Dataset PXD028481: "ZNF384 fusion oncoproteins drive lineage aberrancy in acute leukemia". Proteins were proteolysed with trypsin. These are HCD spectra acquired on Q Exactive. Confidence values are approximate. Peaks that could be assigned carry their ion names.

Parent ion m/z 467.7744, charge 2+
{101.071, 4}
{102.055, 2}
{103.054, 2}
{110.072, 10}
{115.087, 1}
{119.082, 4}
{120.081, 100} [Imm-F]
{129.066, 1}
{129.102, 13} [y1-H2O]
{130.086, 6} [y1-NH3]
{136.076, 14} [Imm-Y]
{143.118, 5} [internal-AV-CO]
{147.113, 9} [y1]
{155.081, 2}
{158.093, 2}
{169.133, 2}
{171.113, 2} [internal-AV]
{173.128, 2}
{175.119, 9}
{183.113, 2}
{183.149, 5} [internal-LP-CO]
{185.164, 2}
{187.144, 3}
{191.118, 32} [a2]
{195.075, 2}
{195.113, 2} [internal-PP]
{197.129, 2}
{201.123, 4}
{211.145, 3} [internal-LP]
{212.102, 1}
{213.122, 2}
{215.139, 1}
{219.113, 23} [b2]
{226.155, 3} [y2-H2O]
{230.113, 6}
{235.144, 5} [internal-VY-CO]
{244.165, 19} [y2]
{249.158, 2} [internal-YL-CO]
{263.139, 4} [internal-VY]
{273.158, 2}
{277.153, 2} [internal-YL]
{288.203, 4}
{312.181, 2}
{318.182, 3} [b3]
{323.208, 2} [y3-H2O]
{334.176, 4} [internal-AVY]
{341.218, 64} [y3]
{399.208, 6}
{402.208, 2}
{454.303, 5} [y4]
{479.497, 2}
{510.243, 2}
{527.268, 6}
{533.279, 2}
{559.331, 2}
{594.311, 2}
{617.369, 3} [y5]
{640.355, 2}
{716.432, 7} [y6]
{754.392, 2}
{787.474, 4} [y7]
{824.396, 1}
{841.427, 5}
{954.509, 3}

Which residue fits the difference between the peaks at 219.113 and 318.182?
Delta = 99.069; match: valine (V) (residue mass 99.068).

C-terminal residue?
K (lysine).

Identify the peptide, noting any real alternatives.
1) FAVYLPPK	99%

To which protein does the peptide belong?
S-formylglutathione hydrolase (ESD, P10768), residues 32 to 39.

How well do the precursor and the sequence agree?
Calculated m/z 467.7735 implies an error of +2.0 ppm.

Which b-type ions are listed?
b2 and b3.